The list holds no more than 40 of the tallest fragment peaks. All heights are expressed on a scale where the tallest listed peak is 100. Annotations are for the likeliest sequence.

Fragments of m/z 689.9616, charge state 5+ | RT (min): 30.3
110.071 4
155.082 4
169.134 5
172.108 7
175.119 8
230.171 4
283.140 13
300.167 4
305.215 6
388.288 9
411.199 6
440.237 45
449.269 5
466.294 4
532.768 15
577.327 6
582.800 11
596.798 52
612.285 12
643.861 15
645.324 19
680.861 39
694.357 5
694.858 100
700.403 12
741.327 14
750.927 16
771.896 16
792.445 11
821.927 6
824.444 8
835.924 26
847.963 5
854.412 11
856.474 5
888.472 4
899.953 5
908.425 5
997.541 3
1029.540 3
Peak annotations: 175.119 y1; 440.237 y4; 612.285 y6; 741.327 y7; 854.412 y8; 643.861 y9++; 700.403 y10++; 750.927 y11++; 824.444 y12++; 888.472 y13++; 1029.540 y16++; 449.269 b2; 577.327 b3; 908.425 b6; 532.768 b7++; 596.798 b8++; 645.324 b9++; 694.858 b10++; 771.896 b12++; 835.924 b13++; 899.953 b14++; 792.445 y12-CH4SO++; 856.474 y13-CH4SO++; 997.541 y16-CH4SO++; 155.082 internal-PG; 283.140 internal-PGQ; 411.199 internal-PGQQ; 110.071 H immonium; 305.215 cleaved tag
Leading candidate: [TMTpro]-SGQSEDRQPVPGQQM[Oxidation]TLK[TMTpro]IEGDHGAR, firm
Molecular formula: C131[13C]14H239N41[15N]4O49S | Backbone bonds with an ion: 18 of 25 | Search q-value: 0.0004 | Protein match: Complement C3 (C3, P01024) | Position in protein: 567-592 | Organism: Homo sapiens | Precursor neutral mass: 3444.772 Da

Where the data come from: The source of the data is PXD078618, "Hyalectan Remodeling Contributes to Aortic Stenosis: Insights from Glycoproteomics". Organism: Homo sapiens. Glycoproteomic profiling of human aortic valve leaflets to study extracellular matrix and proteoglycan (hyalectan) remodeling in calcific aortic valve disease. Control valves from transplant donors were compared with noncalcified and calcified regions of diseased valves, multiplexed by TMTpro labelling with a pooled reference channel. Guanidine HCl extracts of valve leaflets; reduction, alkylation, trypsin/LysC digestion, C18 cleanup, TMTpro 16plex labelling, HILIC-Z glycopeptide enrichment into 16 fractions; nanoLC C18 on Orbitrap Ascend with HCD-alt-EThcD. Sample conditions: material: aortic valve leaflet; extract: guanidine HCl extract, glycopeptide enriched (HILIC-Z); multiplexed groups: control valve, noncalcified and calcified regions of diseased valve, pooled reference. Protein cleavage by trypsin. Mass spectrometer: Orbitrap Ascend. Fragmentation method: HCD.